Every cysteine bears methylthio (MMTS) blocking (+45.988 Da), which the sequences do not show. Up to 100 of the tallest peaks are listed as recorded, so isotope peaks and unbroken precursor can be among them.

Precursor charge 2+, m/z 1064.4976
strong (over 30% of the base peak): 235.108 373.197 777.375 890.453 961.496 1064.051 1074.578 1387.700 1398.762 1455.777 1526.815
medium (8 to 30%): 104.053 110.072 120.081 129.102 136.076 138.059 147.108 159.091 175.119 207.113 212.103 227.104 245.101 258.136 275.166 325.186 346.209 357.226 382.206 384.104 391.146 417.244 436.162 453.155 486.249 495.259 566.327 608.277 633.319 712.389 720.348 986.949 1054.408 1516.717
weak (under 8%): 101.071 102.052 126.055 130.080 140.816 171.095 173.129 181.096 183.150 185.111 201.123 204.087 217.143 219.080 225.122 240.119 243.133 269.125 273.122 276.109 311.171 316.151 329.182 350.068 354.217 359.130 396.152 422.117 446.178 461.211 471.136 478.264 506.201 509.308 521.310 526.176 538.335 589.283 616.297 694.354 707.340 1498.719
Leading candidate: SFCSMAGPNLIAIGSSEAAQK
Estimated confidence: 0.99
Theoretical neutral mass: 2126.9799 Da
Bonds covered: 15 of 20
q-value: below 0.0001
Precursor neutral mass: 2126.981 Da
Order not fixed by the main ion series: S1-F2, P8-L10, S16-E17, Q20-K21
Marked peaks: 101.071: immonium Q | 104.053: immonium M | 120.081: immonium F | 129.102: y1-H2O | 207.113: a2 | 212.103: internal PN | 219.080: internal SM | 235.108: b2 | 269.125: internal GPN | 275.166: y2 | 325.186: internal PNL | 329.182: y3-NH3 | 346.209: y3 | 382.206: internal GPNL | 384.104: b3 | 417.244: y4 | 471.136: b4 | 509.308: internal PNLIA | 616.297: y6-NH3 | 633.319: y6 | 720.348: y7 | 777.375: y8 | 890.453: y9 | 961.496: y10 | 1054.408: b10 | 1074.578: y11 | 1398.762: y14 | 1455.777: y15 | 1526.815: y16

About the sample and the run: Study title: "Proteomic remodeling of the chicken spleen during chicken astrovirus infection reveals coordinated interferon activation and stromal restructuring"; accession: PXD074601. Sample: Gallus gallus. Conditions of this sample: strain: specific-pathogen-free White Leghorn; material: spleen; time: 4 days post-infection. Protein cleavage by trypsin. Recorded on Q Exactive.